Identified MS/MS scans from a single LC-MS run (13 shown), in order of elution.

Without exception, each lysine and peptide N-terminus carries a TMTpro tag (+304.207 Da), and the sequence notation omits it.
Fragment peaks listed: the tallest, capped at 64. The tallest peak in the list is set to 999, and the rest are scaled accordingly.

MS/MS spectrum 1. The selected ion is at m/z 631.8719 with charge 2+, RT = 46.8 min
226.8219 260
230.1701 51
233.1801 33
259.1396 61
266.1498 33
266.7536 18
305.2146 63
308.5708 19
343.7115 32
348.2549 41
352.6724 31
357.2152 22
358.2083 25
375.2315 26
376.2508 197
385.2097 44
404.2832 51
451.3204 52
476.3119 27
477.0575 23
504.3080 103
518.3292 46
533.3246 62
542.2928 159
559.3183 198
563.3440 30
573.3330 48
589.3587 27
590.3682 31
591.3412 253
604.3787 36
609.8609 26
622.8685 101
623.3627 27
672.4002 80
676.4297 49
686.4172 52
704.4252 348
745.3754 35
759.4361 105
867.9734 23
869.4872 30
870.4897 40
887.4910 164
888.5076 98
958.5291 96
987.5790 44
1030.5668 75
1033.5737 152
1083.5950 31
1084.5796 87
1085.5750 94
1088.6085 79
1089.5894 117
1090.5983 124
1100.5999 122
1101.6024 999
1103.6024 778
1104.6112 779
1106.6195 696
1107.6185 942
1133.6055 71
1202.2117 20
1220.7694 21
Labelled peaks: 375.2315 -> y3 +VTR | 559.3183 -> y5 +PS | 672.4002 -> y6 +L | 759.4361 -> y7 +S | 887.4910 -> y8 +Q | 376.2508 -> b1 +A | 504.3080 -> b2 +Q | 591.3412 -> b3 +S | 704.4252 -> b4 +L | 888.5076 -> b6 +PS | 987.5790 -> b7 +V | 259.1396 -> y2-NH3 | 358.2083 -> y3-NH3 | 542.2928 -> y5-NH3 | 869.4872 -> y8-H2O | 573.3330 -> b3-H2O | 686.4172 -> b4-H2O | 870.4897 -> b6-H2O | 348.2549 -> a1 | 476.3119 -> a2 | 563.3440 -> a3 | 676.4297 -> a4 | 622.8685 -> p-H2O++ | 623.3627 -> p-NH3++ | 385.2097 -> int SLPS | 305.2146 -> tag ion
Peptide matches:
- AQSLPSVTR - confident, 99%
Modified residues: only the fixed ones | Calculated monoisotopic mass: 1261.7315 Da | Precursor mass error: -1.8 ppm | Bonds covered: 6 of 8 | Protein's organism: Bdellovibrio bacteriovorus | Neutral mass: 1261.729 Da

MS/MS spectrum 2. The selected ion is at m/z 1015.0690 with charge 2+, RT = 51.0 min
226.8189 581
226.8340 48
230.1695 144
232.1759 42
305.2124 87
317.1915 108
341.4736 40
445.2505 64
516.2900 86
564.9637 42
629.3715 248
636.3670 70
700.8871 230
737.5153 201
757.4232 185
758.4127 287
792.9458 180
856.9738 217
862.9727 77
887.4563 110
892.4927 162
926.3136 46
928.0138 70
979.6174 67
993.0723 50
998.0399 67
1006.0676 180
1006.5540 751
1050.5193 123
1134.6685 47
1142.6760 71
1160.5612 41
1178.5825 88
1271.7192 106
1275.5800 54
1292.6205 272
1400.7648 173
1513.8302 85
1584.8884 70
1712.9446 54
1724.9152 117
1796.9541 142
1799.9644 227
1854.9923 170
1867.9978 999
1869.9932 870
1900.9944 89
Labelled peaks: 317.1915 -> y3 +AAR | 445.2505 -> y4 +Q | 516.2900 -> y5 +A | 629.3715 -> y6 +I | 758.4127 -> y7 +E | 887.4563 -> y8 +E | 1050.5193 -> y9 +Y | 1178.5825 -> y10 +Q | 1292.6205 -> y11 +N | 737.5153 -> b1 +K | 979.6174 -> b3 +NQ | 1142.6760 -> b4 +Y | 1271.7192 -> b5 +E | 1400.7648 -> b6 +E | 700.8871 -> b6++ | 757.4232 -> b7++ +I | 1584.8884 -> b8 +A | 792.9458 -> b8++ | 1712.9446 -> b9 +Q | 856.9738 -> b9++ | 892.4927 -> b10++ +A | 928.0138 -> b11++ +A | 1160.5612 -> y10-H2O | 1006.0676 -> p-H2O++ | 1006.5540 -> p-NH3++ | 305.2124 -> tag ion
Peptide matches:
- KNQYEEIAQAAR - confident, 99%
Modified residues: only the fixed ones | Calculated monoisotopic mass: 2028.1249 Da | Precursor mass error: -0.7 ppm | Bonds covered: 11 of 11 | Protein's organism: Bdellovibrio bacteriovorus | Neutral mass: 2028.123 Da

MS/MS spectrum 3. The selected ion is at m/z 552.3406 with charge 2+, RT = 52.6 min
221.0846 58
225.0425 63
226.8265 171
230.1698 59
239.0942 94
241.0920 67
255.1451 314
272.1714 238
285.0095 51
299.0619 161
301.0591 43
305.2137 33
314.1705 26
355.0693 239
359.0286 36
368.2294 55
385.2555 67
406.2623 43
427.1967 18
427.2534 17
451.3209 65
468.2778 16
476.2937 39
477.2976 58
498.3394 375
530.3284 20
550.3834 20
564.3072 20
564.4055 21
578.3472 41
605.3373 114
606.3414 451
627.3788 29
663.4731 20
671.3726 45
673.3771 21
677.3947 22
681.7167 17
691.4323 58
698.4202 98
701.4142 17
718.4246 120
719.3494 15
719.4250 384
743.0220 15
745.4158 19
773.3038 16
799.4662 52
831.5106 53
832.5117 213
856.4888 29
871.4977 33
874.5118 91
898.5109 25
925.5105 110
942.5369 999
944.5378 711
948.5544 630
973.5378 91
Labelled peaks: 272.1714 -> y2 +PR | 385.2555 -> y3 +L | 498.3394 -> y4 +I | 627.3788 -> y5 +E | 698.4202 -> y6 +A | 406.2623 -> b1 +T | 477.2976 -> b2 +A | 606.3414 -> b3 +E | 719.4250 -> b4 +I | 832.5117 -> b5 +L | 255.1451 -> y2-NH3 | 368.2294 -> y3-NH3 | 701.4142 -> b4-H2O | 578.3472 -> a3 | 691.4323 -> a4 | 314.1705 -> int AEI | 427.2534 -> int AEIL | 305.2137 -> tag ion
Peptide matches:
- TAEILPR - probable, 95%
Modified residues: only the fixed ones | Calculated monoisotopic mass: 1102.6671 Da | Precursor mass error: -0.4 ppm | Bonds covered: 5 of 6 | Protein's organism: Bdellovibrio bacteriovorus | Neutral mass: 1102.667 Da

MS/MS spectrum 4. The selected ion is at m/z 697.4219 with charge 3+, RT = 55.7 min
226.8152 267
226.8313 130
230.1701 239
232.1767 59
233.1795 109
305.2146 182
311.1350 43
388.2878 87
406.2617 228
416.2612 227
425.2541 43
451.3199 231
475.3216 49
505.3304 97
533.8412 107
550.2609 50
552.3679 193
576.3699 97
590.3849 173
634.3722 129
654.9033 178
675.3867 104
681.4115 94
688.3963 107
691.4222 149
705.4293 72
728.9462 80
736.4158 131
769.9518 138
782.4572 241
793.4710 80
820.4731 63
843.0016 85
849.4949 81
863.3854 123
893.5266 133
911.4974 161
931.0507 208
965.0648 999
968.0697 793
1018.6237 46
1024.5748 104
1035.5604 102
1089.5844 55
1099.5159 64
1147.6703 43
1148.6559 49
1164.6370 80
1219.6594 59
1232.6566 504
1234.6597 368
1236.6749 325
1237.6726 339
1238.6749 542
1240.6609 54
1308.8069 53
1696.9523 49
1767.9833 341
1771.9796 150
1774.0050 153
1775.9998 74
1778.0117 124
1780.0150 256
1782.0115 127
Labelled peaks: 451.3199 -> y1 +K | 552.3679 -> y2 +T | 681.4115 -> y3 +E | 782.4572 -> y4 +T | 911.4974 -> y5 +E | 1024.5748 -> y6 +L | 728.9462 -> y7++ +K | 793.4710 -> y8++ +E | 843.0016 -> y9++ +V | 406.2617 -> b1 +T | 505.3304 -> b2 +V | 634.3722 -> b3 +E | 533.8412 -> b4++ +K | 590.3849 -> b5++ +L | 1308.8069 -> b6 +E | 654.9033 -> b6++ | 705.4293 -> b7++ +T | 769.9518 -> b8++ +E | 820.4731 -> b9++ +T | 691.4222 -> p-H2O+++ | 305.2146 -> tag ion
Peptide matches:
- TVEKLETETK - confident, 99%
Modified residues: only the fixed ones | Calculated monoisotopic mass: 2089.2452 Da | Precursor mass error: -0.6 ppm | Bonds covered: 9 of 9 | Protein's organism: Bdellovibrio bacteriovorus | Neutral mass: 2089.244 Da
Further peaks fit a co-eluting peptide: TASTALEGIAR (2+, m/z 697.40): 416.2612 -> y4 | 736.4158 -> b5 | 849.4949 -> b6 | 1035.5604 -> b8 | 1148.6559 -> b9

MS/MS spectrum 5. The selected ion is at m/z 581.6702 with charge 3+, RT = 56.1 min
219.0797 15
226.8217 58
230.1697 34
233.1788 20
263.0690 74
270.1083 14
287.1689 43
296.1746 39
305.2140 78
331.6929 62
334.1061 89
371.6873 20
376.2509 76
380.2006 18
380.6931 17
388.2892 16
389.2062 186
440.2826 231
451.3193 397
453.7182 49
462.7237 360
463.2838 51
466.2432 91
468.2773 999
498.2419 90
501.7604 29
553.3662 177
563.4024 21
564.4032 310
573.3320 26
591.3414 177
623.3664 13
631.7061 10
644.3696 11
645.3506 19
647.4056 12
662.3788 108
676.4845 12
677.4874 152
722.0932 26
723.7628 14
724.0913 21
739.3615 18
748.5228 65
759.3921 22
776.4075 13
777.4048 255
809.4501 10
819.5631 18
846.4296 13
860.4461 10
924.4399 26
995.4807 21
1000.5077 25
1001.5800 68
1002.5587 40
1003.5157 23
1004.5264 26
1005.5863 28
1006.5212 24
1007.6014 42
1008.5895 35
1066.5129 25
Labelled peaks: 451.3193 -> y1 +K | 564.4032 -> y2 +I | 677.4874 -> y3 +L | 748.5228 -> y4 +A | 819.5631 -> y5 +A | 376.2509 -> b1 +A | 463.2838 -> b2 +S | 591.3414 -> b3 +Q | 662.3788 -> b4 +A | 777.4048 -> b5 +D | 924.4399 -> b6 +M(+15.99) | 995.4807 -> b7 +A | 1066.5129 -> b8 +A | 573.3320 -> b3-H2O | 644.3696 -> b4-H2O | 645.3506 -> b4-NH3 | 759.3921 -> b5-H2O | 860.4461 -> b6-CH4SO | 334.1061 -> int ADM(+15.99) | 305.2140 -> tag ion
Peptide matches:
- ASQADM(+15.99)AALIK - confident, 99%
Modified residues: oxidation on M6 | Calculated monoisotopic mass: 1741.9894 Da | Precursor mass error: -0.3 ppm | Bonds covered: 10 of 10 | Protein's organism: Bdellovibrio bacteriovorus | Neutral mass: 1741.989 Da

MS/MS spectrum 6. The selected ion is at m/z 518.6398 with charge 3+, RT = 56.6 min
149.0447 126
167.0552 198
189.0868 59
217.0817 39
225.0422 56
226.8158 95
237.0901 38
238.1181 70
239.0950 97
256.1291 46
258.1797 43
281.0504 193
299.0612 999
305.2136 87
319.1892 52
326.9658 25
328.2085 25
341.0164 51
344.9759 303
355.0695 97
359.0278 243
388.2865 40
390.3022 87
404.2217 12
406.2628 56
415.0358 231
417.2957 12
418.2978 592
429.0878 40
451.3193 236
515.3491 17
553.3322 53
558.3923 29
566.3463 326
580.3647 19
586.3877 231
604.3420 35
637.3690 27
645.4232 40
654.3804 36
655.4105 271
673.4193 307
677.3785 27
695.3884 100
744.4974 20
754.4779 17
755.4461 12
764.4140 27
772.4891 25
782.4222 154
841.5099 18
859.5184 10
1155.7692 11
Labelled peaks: 451.3193 -> y1 +K | 566.3463 -> y2 +D | 695.3884 -> y3 +E | 782.4222 -> y4 +S | 418.2978 -> b1 +L | 515.3491 -> b2 +P | 586.3877 -> b3 +A | 673.4193 -> b4 +S | 772.4891 -> b5 +V | 859.5184 -> b6 +S | 677.3785 -> y3-H2O | 764.4140 -> y4-H2O | 655.4105 -> b4-H2O | 754.4779 -> b5-H2O | 841.5099 -> b6-H2O | 390.3022 -> a1 | 558.3923 -> a3 | 645.4232 -> a4 | 744.4974 -> a5 | 189.0868 -> int SE-CO | 217.0817 -> int SE | 238.1181 -> int PAS-H2O | 256.1291 -> int PAS | 305.2136 -> tag ion
Peptide matches:
- LPASVSEDK - confident, 99%
Modified residues: only the fixed ones | Calculated monoisotopic mass: 1552.8958 Da | Precursor mass error: +1.2 ppm | Bonds covered: 8 of 8 | Protein's organism: Bdellovibrio bacteriovorus | Neutral mass: 1552.898 Da

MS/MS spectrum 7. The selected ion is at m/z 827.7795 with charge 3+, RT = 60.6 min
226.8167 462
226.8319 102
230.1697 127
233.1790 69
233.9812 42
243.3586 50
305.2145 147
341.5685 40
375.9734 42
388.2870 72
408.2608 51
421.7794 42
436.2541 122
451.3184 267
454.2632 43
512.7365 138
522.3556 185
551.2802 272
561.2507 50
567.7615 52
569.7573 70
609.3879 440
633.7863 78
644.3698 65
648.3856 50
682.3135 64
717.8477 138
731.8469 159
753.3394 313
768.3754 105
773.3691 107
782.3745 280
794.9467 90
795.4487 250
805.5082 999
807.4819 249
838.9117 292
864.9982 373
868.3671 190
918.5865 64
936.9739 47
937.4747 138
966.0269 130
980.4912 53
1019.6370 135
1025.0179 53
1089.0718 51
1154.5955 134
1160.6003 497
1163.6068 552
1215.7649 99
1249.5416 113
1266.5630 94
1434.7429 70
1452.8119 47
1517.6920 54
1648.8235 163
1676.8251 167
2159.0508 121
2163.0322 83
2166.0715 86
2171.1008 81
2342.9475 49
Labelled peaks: 451.3184 -> y1 +K | 522.3556 -> y2 +A | 609.3879 -> y3 +S | 805.5082 -> y5 +PV | 918.5865 -> y6 +L | 1019.6370 -> y7 +T | 1215.7649 -> y9 +PV | 807.4819 -> y12++ +RNQ | 864.9982 -> y13++ +D | 966.0269 -> y15++ +SD | 436.2541 -> b1 +M | 551.2802 -> b2 +D | 753.3394 -> b4 +SD | 868.3671 -> b5 +D | 512.7365 -> b6++ +R | 569.7573 -> b7++ +N | 1266.5630 -> b8 +Q | 633.7863 -> b8++ | 682.3135 -> b9++ +P | 731.8469 -> b10++ +V | 782.3745 -> b11++ +T | 1676.8251 -> b12 +L | 838.9117 -> b12++ | 936.9739 -> b14++ +PV | 980.4912 -> b15++ +S | 561.2507 -> b7-NH3++ | 1249.5416 -> b8-NH3 | 773.3691 -> b11-H2O++ | 408.2608 -> a1 | 1648.8235 -> a12 | 305.2145 -> tag ion
Peptide matches:
- MDSDDRNQPVTLPVSAK - confident, 99%
Modified residues: only the fixed ones | Calculated monoisotopic mass: 2480.3190 Da | Precursor mass error: -0.9 ppm | Bonds covered: 14 of 16 | Protein's organism: Bdellovibrio bacteriovorus | Neutral mass: 2480.317 Da

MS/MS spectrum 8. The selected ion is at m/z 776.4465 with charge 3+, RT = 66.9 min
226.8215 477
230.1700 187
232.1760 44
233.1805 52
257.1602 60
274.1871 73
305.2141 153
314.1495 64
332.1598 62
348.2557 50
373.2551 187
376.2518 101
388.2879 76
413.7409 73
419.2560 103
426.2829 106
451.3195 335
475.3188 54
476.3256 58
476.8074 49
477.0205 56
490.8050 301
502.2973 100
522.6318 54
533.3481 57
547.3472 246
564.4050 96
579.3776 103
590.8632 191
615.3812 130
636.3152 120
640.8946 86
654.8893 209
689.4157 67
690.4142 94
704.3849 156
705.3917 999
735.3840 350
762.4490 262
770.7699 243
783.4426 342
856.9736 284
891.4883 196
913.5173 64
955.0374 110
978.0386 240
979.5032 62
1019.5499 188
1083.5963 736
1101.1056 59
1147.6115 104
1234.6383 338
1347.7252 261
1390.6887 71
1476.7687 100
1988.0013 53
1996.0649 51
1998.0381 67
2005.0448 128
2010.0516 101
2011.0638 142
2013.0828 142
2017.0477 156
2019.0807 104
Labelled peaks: 274.1871 -> y2 +VR | 373.2551 -> y3 +V | 502.2973 -> y4 +E | 615.3812 -> y5 +I | 762.4490 -> y6 +F | 891.4883 -> y7 +E | 1019.5499 -> y8 +Q | 1147.6115 -> y9 +Q | 1234.6383 -> y10 +S | 1347.7252 -> y11 +L | 1476.7687 -> y12 +E | 955.0374 -> y13++ +K | 419.2560 -> b1 +N | 426.2829 -> b2++ +K | 490.8050 -> b3++ +E | 547.3472 -> b4++ +L | 590.8632 -> b5++ +S | 654.8893 -> b6++ +Q | 783.4426 -> b8++ +QE | 856.9736 -> b9++ +F | 913.5173 -> b10++ +I | 978.0386 -> b11++ +E | 257.1602 -> y2-NH3 | 770.7699 -> p-NH3+++ | 305.2141 -> tag ion
Peptide matches:
- NKELSQQEFIEVVR - confident, 99%
Modified residues: only the fixed ones | Calculated monoisotopic mass: 2326.3142 Da | Precursor mass error: +1.5 ppm | Bonds covered: 12 of 13 | Protein's organism: Bdellovibrio bacteriovorus | Neutral mass: 2326.318 Da

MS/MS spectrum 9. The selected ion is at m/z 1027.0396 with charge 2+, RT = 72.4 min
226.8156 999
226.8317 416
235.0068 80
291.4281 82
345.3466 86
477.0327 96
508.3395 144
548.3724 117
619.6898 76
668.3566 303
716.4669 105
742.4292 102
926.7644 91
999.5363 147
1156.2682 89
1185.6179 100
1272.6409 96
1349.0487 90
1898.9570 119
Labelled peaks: 508.3395 -> y2 +GK | 742.4292 -> y4 +FS | 999.5363 -> y7 +GAE | 1185.6179 -> y9 +AD | 1272.6409 -> y10 +S | 668.3566 -> b3 +TFD
Peptide matches:
- TFDISADGAEFSGK - probable, 90%
Modified residues: only the fixed ones | Calculated monoisotopic mass: 2052.0661 Da | Precursor mass error: -0.7 ppm | Bonds covered: 6 of 13 | Protein's organism: Bdellovibrio bacteriovorus | Neutral mass: 2052.065 Da

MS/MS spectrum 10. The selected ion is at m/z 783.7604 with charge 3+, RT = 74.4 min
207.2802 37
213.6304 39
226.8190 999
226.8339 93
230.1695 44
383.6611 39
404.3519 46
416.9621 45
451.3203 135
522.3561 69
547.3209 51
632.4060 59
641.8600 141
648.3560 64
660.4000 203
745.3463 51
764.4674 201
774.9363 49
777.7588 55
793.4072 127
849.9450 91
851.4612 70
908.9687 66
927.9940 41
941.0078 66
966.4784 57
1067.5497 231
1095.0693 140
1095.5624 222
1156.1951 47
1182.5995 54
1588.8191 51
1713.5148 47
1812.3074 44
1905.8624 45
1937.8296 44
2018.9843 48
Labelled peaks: 764.4674 -> y6 | 1067.5497 -> y9 +GMD | 1182.5995 -> y10 +D | 851.4612 -> y12++ +KS | 908.9687 -> y13++ +D | 966.4784 -> y14++ +D | 648.3560 -> b3 +IDD | 641.8600 -> b6++ +KSD | 793.4072 -> b9++ +GMD | 849.9450 -> b10++ +L | 941.0078 -> b12-H2O++ | 777.7588 -> p-H2O+++
Peptide matches:
- IDDKSDGMDLVTIYR - confident, 99%
Modified residues: only the fixed ones | Calculated monoisotopic mass: 2348.2543 Da | Precursor mass error: +2.2 ppm | Bonds covered: 7 of 14 | Protein's organism: Bdellovibrio bacteriovorus | Neutral mass: 2348.259 Da

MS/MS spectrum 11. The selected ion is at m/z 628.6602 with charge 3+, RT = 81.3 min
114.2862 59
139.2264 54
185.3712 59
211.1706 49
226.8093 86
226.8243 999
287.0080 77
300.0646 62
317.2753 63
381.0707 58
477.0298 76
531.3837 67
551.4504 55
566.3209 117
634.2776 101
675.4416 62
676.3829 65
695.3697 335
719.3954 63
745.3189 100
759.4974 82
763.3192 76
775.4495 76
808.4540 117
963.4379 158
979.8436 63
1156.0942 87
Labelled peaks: 634.2776 -> y5 | 763.3192 -> y6 +E | 963.4379 -> y8 +SL | 566.3209 -> b2 +FN | 695.3697 -> b3 +E | 808.4540 -> b4 +I | 745.3189 -> y6-H2O
Peptide matches:
- FNEILSLETNEDR - confident, 99%
Modified residues: only the fixed ones | Calculated monoisotopic mass: 1882.9597 Da | Precursor mass error: -0.5 ppm | Bonds covered: 6 of 12 | Protein's organism: Bdellovibrio bacteriovorus | Neutral mass: 1882.959 Da

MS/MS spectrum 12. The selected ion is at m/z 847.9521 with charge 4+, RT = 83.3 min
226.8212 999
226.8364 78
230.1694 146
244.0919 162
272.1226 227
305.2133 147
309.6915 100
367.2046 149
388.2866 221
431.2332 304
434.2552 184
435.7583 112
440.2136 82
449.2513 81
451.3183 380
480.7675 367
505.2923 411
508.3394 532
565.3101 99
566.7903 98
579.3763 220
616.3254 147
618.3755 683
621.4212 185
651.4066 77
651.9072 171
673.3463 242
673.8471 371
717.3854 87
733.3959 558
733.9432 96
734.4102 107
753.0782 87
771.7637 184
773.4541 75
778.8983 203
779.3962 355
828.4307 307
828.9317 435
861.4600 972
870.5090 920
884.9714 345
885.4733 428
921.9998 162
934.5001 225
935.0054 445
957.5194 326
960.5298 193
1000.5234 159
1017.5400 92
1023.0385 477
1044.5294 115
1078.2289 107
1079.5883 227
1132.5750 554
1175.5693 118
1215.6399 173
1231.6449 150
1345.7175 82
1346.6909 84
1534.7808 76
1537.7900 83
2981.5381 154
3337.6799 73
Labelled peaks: 451.3183 -> y1 +K | 579.3763 -> y2 +Q | 773.4541 -> y4 +GH | 870.5090 -> y5 +P | 435.7583 -> y5++ | 651.9072 -> y6++ +K | 921.9998 -> y10++ | 957.5194 -> y11++ +A | 1023.0385 -> y12++ +M | 1079.5883 -> y13++ +L | 753.0782 -> y14+++ +V | 434.2552 -> b1 +E | 505.2923 -> b2 +A | 618.3755 -> b3 +L | 733.3959 -> b4 +D | 861.4600 -> b5 +Q | 960.5298 -> b6 +V | 1132.5750 -> b8 +GD | 1231.6449 -> b9 +V | 1000.5234 -> b7-NH3 | 244.0919 -> int DQ | 272.1226 -> int VGD | 305.2133 -> tag ion
Peptide matches:
- EALDQVGDVLMADDFYKPGHQK - confident, 99%
Modified residues: only the fixed ones | Calculated monoisotopic mass: 3387.7955 Da | Precursor mass error: -4.8 ppm | Bonds covered: 16 of 21 | Protein's organism: Bdellovibrio bacteriovorus | Neutral mass: 3387.779 Da

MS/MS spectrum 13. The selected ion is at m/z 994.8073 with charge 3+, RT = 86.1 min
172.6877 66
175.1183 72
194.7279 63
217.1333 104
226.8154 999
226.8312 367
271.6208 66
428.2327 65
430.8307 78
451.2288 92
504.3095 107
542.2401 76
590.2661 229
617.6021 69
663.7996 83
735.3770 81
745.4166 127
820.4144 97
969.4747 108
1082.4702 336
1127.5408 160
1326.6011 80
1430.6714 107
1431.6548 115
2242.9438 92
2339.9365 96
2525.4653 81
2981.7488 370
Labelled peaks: 175.1183 -> y1 +R | 451.2288 -> y3 +FE | 735.3770 -> y6 +ANV | 969.4747 -> y8 +SF | 1127.5408 -> y10 +GT | 504.3095 -> b2 +AQ | 820.4144 -> b5 +DSN | 1082.4702 -> b7 +M(+15.99)D | 1326.6011 -> b9 +PF | 663.7996 -> y12-NH3++
Peptide matches:
- AQDSNM(+15.99)DPFIISSEGTSFANVFER - probable, 90%
Modified residues: oxidation on M6 | Calculated monoisotopic mass: 2981.4038 Da | Precursor mass error: -1.2 ppm | Bonds covered: 9 of 23 | Protein's organism: Bdellovibrio bacteriovorus | Neutral mass: 2981.400 Da

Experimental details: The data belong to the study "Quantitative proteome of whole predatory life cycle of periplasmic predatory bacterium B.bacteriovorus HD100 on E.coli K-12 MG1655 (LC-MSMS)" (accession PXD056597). Sample origin: Bdellovibrio bacteriovorus HD100. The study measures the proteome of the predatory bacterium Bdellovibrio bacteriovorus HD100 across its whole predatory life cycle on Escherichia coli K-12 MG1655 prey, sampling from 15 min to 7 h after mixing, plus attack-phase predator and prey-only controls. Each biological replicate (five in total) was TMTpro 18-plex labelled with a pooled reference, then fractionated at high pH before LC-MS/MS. Conditions of this sample: strain: HD100 and K-12 MG1655; material: cell pellet; genotype: wild type; medium: Ca/HEPES buffer. The peptides come from proteins digested with trypsin. The spectra were recorded on Orbitrap Fusion Lumos.